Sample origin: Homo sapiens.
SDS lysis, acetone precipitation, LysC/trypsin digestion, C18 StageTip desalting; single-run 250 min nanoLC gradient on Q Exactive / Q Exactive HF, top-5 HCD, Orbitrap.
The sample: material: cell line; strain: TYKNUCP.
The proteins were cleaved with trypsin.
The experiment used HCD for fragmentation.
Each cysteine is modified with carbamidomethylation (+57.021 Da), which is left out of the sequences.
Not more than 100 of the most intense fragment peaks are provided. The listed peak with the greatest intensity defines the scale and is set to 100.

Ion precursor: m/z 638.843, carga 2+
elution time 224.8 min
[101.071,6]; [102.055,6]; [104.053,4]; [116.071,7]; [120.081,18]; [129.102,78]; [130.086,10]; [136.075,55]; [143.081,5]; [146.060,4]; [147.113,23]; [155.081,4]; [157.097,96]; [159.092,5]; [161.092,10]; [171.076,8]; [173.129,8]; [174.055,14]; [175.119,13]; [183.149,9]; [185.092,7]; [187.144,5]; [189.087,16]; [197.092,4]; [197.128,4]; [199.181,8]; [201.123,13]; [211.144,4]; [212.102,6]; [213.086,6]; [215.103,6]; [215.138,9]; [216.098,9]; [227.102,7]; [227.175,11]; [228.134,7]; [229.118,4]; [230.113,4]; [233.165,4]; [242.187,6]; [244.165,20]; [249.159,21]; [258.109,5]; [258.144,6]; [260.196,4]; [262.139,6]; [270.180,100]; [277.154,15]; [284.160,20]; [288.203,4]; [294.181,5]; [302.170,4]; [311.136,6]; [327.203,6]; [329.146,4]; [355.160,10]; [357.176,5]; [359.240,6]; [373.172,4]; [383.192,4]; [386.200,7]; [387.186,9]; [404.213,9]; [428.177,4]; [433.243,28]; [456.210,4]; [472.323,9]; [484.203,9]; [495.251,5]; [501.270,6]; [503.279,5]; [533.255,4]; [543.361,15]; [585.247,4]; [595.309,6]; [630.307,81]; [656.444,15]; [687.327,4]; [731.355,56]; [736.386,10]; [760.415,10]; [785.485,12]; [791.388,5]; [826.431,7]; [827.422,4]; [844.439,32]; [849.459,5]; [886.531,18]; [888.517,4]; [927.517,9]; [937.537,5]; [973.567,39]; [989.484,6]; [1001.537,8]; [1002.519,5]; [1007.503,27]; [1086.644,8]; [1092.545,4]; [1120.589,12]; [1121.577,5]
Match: [+43.0058]-ILYLTPEQEK
Assignment confidence: confident
Elemental formula: C58H93N13O19; Monoisotopic mass: 1275.6711 Da; Bond coverage: 9 of 9; Taxon: Homo sapiens
Ion assignments: imm(Q) at 101.071 | imm(E) at 102.055 | a1 at 129.102 | y1-NH3 at 130.086 | imm(Y) at 136.075 | y1 at 147.113 | b1 at 157.097 | internal LT-CO at 187.144 | internal LT-H2O at 197.128 | internal LT at 215.138 | internal PE at 227.102 | internal EQ-CO at 230.113 | a2 at 242.187 | internal LY-CO at 249.159 | internal EQ at 258.109 | y2-H2O at 258.144 | b2 at 270.180 | internal LY at 277.154 | internal PEQ at 355.160 | y6-H2O^2 at 357.176 | y3-H2O at 386.200 | y3-NH3 at 387.186 | y3 at 404.213 | b3 at 433.243 | internal TPEQ at 456.210 | internal PEQE at 484.203 | y8-H2O^2 at 495.251 | y4 at 533.255 | y5 at 630.307 | y6 at 731.355 | y7-H2O at 826.431 | y7 at 844.439 | y8-H2O at 989.484 | b8 at 1001.537 | y8 at 1007.503 | y9 at 1120.589